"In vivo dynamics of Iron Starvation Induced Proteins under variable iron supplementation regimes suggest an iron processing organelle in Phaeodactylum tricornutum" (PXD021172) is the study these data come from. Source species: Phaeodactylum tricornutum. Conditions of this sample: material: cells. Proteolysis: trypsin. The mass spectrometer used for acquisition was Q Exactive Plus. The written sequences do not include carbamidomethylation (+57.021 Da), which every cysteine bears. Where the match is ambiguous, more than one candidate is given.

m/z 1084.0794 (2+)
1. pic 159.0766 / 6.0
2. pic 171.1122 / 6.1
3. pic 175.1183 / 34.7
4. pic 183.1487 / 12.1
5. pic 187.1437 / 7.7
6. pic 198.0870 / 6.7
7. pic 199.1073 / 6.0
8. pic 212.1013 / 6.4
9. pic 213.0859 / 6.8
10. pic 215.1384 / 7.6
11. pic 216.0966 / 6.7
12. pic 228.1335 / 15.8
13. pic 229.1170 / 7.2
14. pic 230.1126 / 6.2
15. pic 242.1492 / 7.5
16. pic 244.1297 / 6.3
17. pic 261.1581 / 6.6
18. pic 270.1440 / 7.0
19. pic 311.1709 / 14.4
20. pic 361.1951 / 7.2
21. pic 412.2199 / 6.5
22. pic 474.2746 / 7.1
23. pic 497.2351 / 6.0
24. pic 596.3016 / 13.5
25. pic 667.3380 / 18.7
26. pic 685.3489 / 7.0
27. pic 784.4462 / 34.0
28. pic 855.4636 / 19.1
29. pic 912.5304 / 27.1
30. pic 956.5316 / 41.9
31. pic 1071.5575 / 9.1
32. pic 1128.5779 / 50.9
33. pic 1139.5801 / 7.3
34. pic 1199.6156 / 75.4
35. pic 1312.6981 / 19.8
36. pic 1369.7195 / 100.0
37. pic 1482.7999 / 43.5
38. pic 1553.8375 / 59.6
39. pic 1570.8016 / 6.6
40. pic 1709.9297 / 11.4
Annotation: y1 +R at 175.1183, y2 +W at 361.1951, y6 at 784.4462, y8 +TA at 956.5316, y9 +D at 1071.5575, y10 +G at 1128.5779, y11 +A at 1199.6156, y13 +GI at 1369.7195, y14 +L at 1482.7999, y15 +A at 1553.8375, y17 +GV at 1709.9297, b3 +GGT at 216.0966, b8 at 685.3489, b10 +LG at 855.4636, b3-H2O at 198.0870, b4-H2O at 311.1709, b6-H2O at 497.2351, b7-H2O at 596.3016, b8-H2O at 667.3380, int(GT) at 159.0766, int(VA) at 171.1122, int(TL-CO) at 187.1437, int(PN) at 212.1013, int(TL) at 215.1384, int(GVA) at 228.1335, int(ALG) at 242.1492, int(TAP) at 270.1440
Likeliest peptide: GGTLEGVALGIAGDTAPNVLWR [secure, 99%]
PTMs: none
Formula: C96H155N27O30
Mass error: +0.4 ppm
From protein: SGNH hydrolase-type esterase domain-containing protein (PHATRDRAFT_bd1252, B7S3S6)
Organism: Phaeodactylum tricornutum
Neutral mass: 2166.144 Da